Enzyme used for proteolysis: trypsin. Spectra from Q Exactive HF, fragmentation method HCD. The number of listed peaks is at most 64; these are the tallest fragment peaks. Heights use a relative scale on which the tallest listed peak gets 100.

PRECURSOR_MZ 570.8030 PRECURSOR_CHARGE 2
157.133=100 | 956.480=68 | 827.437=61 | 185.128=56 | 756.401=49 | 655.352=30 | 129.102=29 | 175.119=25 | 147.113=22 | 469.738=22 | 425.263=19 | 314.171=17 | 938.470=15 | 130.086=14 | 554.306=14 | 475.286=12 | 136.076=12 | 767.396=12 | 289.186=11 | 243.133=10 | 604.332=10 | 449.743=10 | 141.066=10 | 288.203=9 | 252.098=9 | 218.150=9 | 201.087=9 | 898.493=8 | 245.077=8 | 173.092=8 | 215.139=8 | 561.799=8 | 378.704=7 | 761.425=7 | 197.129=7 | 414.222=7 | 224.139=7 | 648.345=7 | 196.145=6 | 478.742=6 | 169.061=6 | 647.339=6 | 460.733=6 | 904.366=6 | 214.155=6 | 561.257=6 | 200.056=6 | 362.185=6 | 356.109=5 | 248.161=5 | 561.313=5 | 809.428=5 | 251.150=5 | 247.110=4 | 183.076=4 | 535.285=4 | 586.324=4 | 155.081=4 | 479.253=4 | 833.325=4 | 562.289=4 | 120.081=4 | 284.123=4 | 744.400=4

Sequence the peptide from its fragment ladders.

Precursor at m/z 570.8030 and 2+, hence neutral mass 1139.591 Da.

Start at 19.018 (water plus a proton) and follow the y series from the C-terminus:
y1 175.119: +156.101 = R
y2 288.203: +113.084 = L/I
y3 425.263: +137.060 = H
y4 554.306: +129.043 = E
y5 655.352: +101.046 = T
y6 756.401: +101.049 = T
y7 827.437: +71.036 = A
y8 956.480: +129.043 = E
Delta (MH+ - last y): 184.12 = tentatively A + L/I, order unknown

b fragments, read from the N-terminus, starting with one proton (1.007):
b2 185.128: +184.121 = tentatively A + L/I, order unknown
b3 314.171: +129.043 = E

These singly charged ions give only part of the sequence: [184.121]EATTEHLR. Leu and Ile weigh the same, so both are written L.

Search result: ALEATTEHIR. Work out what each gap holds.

The gap of 184.121 is AL, calculated 184.121.
Total: 1139.593 Da calculated, 1139.591 Da from the precursor.

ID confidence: secure, 99%
Ions assigned: [(157.13, "a2"), (956.48, "y8"), (827.44, "y7"), (185.13, "b2"), (756.40, "y6"), (655.35, "y5"), (175.12, "y1"), (469.74, "y8-H2O++"), (425.26, "y3"), (314.17, "b3"), (938.47, "y8-H2O"), (554.31, "y4"), (243.13, "LE internal"), (288.20, "y2"), (201.09, "EA internal"), (173.09, "AT internal"), (215.14, "LE-CO internal"), (561.80, "prec-H2O++"), (378.70, "y6++"), (414.22, "y7++"), (478.74, "y8++"), (809.43, "y7-H2O"), (251.15, "HI internal"), (183.08, "EA-H2O internal"), (535.29, "y9++"), (155.08, "AT-H2O internal"), (562.29, "prec-NH3++")]